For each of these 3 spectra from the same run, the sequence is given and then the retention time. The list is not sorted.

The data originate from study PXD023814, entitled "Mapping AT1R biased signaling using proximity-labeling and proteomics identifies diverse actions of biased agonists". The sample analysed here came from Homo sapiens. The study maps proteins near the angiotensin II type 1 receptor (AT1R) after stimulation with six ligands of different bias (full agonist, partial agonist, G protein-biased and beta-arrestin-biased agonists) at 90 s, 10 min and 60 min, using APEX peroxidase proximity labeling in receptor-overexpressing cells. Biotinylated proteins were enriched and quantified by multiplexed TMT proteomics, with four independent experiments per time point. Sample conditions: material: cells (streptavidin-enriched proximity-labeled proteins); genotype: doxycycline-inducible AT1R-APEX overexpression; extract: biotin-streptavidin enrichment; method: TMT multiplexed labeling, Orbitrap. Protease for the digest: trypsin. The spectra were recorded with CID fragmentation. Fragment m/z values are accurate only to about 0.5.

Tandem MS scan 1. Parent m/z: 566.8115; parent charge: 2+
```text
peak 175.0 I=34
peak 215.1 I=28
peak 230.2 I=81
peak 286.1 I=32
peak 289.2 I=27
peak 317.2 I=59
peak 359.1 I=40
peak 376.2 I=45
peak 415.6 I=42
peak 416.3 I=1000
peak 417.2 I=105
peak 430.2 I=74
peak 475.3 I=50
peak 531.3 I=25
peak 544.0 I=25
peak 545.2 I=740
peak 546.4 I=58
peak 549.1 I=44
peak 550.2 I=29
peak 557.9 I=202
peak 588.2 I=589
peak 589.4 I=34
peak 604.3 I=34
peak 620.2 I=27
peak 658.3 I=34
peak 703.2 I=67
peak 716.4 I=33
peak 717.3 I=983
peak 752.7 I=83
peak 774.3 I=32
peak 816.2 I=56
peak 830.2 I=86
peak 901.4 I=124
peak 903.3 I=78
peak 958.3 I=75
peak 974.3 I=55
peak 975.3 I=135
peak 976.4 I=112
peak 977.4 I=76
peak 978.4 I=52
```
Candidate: [+229.1629]-SLDGDLAGR (99%)
Assigned peaks: 175.0 -> y1 | 215.1 -> y2-NH3 | 289.2 -> a1 | 317.2 -> b1 | 416.3 -> y4 | 417.2 -> y4+i | 430.2 -> b2 | 531.3 -> y5 | 545.2 -> b3 | 546.4 -> b3+i | 557.9 -> prec-H2O^2 | 588.2 -> y6 | 589.4 -> y6+i | 703.2 -> y7 | 717.3 -> b5 | 816.2 -> y8 | 830.2 -> b6 | 901.4 -> b7 | 958.3 -> b8
RT: 18.5 min

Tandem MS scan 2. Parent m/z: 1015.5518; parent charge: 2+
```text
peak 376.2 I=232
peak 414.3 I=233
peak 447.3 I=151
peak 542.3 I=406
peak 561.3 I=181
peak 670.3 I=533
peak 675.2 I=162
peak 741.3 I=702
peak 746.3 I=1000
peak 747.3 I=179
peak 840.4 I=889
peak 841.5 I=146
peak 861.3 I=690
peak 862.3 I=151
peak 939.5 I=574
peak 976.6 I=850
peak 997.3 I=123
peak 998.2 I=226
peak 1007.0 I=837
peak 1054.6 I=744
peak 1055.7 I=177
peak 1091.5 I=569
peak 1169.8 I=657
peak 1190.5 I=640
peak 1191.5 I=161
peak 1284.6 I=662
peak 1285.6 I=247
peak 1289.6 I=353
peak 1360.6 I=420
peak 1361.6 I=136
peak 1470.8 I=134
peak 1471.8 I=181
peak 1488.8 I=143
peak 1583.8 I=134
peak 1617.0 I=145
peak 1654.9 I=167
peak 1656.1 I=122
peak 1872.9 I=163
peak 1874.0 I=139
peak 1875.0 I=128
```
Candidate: [+229.1629]-ALQQAVVDDDANNAK[+229.1629] (99%)
Assigned peaks: 376.2 -> y1 | 414.3 -> b2 | 447.3 -> y2 | 542.3 -> b3 | 561.3 -> y3 | 670.3 -> b4 | 675.2 -> y4 | 741.3 -> b5 | 746.3 -> y5 | 747.3 -> y5+i | 840.4 -> b6 | 841.5 -> b6+i | 861.3 -> y6 | 862.3 -> y6+i | 939.5 -> b7 | 976.6 -> y7 | 1054.6 -> b8 | 1055.7 -> b8+i | 1091.5 -> y8 | 1190.5 -> y9 | 1191.5 -> y9+i | 1284.6 -> b10 | 1285.6 -> b10+i | 1289.6 -> y10 | 1360.6 -> y11 | 1361.6 -> y11+i | 1470.8 -> y12-H2O | 1488.8 -> y12 | 1583.8 -> b13 | 1654.9 -> b14 | 1656.1 -> b14+i
RT: 29.5 min

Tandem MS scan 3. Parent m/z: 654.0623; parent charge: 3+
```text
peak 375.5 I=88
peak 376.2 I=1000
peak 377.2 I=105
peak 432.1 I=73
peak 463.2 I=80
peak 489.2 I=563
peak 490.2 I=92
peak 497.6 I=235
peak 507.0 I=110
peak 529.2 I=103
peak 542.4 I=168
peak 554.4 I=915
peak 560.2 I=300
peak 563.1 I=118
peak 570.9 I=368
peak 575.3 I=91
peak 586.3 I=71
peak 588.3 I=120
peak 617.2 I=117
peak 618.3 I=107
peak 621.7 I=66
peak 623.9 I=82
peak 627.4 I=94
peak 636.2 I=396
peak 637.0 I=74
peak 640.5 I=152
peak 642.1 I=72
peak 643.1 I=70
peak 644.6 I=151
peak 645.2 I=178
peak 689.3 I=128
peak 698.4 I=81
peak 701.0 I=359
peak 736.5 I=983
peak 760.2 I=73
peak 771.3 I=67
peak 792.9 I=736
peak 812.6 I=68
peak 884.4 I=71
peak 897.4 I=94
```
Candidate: [+229.1629]-VFVPVIQAGMEALK[+229.1629] (99%)
Assigned peaks: 376.2 -> y1 | 377.2 -> y1+i | 489.2 -> y2 | 490.2 -> y2+i | 507.0 -> b7^2 | 542.4 -> b8^2 | 560.2 -> y3 | 570.9 -> b9^2 | 575.3 -> b3 | 586.3 -> y9-H2O^2 | 627.4 -> b10-H2O^2 | 636.2 -> b10^2 | 645.2 -> y10^2 | 689.3 -> y4 | 701.0 -> b11^2 | 736.5 -> b12^2 | 771.3 -> b5 | 792.9 -> b13^2 | 884.4 -> b6
RT: 98.8 min